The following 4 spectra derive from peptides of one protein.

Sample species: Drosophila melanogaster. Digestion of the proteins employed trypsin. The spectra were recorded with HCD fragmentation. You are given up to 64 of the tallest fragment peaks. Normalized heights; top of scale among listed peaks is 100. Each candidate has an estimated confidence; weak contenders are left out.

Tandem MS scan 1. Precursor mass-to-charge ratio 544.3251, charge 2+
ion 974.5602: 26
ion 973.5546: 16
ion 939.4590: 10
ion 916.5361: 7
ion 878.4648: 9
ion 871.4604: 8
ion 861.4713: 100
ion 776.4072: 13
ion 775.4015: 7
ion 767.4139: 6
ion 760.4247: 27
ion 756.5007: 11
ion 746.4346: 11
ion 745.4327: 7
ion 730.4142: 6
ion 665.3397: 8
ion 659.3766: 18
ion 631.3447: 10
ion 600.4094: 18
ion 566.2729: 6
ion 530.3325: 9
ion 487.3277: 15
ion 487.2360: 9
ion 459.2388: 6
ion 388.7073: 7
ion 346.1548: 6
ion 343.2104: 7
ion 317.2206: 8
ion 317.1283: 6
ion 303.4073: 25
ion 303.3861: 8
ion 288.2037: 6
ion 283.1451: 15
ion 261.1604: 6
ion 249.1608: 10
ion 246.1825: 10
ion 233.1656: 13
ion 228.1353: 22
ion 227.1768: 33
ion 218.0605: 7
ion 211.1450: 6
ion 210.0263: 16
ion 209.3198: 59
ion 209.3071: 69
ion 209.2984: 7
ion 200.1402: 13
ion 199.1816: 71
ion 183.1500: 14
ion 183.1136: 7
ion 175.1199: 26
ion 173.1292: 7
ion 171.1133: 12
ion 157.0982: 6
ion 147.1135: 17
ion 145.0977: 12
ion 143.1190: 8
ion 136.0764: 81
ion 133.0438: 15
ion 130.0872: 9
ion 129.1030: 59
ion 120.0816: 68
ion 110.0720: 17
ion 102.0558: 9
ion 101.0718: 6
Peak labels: [(175.1199, "y1"), (288.2037, "y2"), (530.3325, "y4"), (659.3766, "y5"), (760.4247, "y6"), (861.4713, "y7"), (974.5602, "y8"), (227.1768, "b2"), (199.1816, "a2"), (102.0558, "E immonium")]
Matches: {"LLTTEEILR": "secure, 99%"}

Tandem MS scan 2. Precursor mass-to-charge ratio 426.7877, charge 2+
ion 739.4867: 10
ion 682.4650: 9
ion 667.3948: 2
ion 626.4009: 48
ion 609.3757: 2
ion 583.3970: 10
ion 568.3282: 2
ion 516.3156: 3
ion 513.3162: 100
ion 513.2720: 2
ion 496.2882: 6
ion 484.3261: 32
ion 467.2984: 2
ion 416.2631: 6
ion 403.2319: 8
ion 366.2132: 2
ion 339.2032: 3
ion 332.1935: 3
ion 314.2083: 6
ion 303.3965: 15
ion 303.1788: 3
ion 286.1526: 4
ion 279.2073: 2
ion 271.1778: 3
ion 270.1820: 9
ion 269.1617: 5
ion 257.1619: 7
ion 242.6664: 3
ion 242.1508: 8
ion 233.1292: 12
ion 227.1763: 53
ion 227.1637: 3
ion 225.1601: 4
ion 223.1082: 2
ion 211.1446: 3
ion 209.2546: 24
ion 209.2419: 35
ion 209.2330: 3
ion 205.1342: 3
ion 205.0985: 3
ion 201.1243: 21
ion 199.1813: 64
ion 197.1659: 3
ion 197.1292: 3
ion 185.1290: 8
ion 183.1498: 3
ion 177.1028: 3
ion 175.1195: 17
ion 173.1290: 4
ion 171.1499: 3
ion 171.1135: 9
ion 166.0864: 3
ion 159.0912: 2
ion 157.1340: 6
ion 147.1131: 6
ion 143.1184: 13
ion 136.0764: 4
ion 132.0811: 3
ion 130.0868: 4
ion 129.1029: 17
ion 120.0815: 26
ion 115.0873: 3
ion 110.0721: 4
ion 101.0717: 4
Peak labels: [(175.1195, "y1"), (303.1788, "y2"), (416.2631, "y3"), (513.3162, "y4"), (257.1619, "y4++"), (626.4009, "y5"), (739.4867, "y6"), (227.1763, "b2"), (286.1526, "y2-NH3"), (496.2882, "y4-NH3"), (609.3757, "y5-NH3"), (199.1813, "a2"), (183.1498, "int LP-CO"), (211.1446, "int LP"), (242.1508, "int LQ"), (339.2032, "int PLQ"), (101.0717, "Q immonium")]
Matches: {"LLLPLQR": "secure, 99%"}

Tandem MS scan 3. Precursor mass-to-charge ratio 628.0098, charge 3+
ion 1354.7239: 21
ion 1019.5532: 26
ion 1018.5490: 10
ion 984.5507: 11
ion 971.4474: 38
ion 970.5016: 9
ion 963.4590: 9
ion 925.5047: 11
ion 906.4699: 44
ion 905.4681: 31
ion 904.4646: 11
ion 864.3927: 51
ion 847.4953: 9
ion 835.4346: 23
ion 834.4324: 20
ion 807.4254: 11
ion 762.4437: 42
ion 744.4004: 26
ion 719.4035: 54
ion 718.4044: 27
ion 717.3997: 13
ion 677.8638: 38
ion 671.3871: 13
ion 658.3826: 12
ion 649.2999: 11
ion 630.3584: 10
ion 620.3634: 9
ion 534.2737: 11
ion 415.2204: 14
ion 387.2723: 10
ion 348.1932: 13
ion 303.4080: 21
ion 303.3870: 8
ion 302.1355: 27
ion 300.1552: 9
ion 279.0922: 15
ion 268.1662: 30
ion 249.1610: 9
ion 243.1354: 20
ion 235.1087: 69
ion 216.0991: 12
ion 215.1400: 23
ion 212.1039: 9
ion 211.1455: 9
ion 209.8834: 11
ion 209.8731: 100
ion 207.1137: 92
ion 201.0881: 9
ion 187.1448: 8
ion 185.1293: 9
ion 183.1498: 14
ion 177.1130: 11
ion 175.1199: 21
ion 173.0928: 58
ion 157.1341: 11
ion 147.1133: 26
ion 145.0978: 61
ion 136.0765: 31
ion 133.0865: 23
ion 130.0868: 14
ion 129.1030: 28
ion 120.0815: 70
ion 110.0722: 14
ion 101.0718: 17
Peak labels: [(147.1133, "y1"), (620.3634, "y6"), (847.4953, "y8"), (984.5507, "y9"), (1354.7239, "y12"), (677.8638, "y12++"), (173.0928, "b2"), (302.1355, "b3"), (415.2204, "b4"), (129.1030, "y1-H2O"), (130.0868, "y1-NH3"), (145.0978, "a2"), (110.0722, "H immonium")]
Matches: {"TAELIPLC[+57.0215]HNISLSSVK": "secure, 99%"}

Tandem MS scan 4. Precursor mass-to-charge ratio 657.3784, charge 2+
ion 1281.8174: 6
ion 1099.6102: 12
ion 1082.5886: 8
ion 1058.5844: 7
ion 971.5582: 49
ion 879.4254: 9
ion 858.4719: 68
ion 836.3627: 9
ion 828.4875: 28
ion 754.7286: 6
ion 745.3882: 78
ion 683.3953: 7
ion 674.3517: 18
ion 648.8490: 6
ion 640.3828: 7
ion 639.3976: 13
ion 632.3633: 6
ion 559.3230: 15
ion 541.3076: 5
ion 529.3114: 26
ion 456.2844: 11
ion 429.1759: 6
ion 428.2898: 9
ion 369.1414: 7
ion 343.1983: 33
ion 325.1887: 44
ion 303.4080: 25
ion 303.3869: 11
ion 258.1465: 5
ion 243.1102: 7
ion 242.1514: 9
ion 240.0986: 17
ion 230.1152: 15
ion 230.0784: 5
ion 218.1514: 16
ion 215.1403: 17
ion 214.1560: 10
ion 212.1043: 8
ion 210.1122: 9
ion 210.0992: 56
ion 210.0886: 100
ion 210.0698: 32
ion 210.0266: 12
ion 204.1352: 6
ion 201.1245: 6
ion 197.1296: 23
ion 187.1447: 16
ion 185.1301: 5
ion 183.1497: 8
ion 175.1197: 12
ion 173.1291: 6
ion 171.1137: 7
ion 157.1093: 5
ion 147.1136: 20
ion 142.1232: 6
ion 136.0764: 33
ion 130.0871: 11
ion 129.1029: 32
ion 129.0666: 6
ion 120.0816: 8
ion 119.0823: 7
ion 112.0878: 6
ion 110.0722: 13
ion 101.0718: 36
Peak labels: [(147.1136, "y1"), (218.1514, "y2"), (559.3230, "y5"), (674.3517, "y6"), (745.3882, "y7"), (858.4719, "y8"), (971.5582, "y9"), (1099.6102, "y10"), (215.1403, "b2"), (343.1983, "b3"), (456.2844, "b4"), (129.1029, "y1-H2O"), (130.0871, "y1-NH3"), (201.1245, "y2-NH3"), (1082.5886, "y10-NH3"), (541.3076, "y10-H2O++"), (197.1296, "b2-H2O"), (325.1887, "b3-H2O"), (187.1447, "a2"), (428.2898, "a4"), (171.1137, "int VA"), (185.1301, "int IA"), (212.1043, "int TQ-H2O"), (214.1560, "int QL-CO"), (230.0784, "int DN"), (230.1152, "int TQ"), (242.1514, "int QL"), (243.1102, "int NQ"), (429.1759, "int ADNQ"), (101.0718, "Q immonium")]
Matches: {"LTQLIADNQVAK": "secure, 99%"}

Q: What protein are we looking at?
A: Molybdenum cofactor biosynthesis protein 1 (Mocs1, Q8IQF1).

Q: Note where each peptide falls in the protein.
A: LLTTEEILR (101-109), LLLPLQR (163-169), LTQLIADNQVAK (437-448), TAELIPLCHNISLSSVK (466-482).

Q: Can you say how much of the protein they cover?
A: Together they cover 45 out of 565 residues (8%).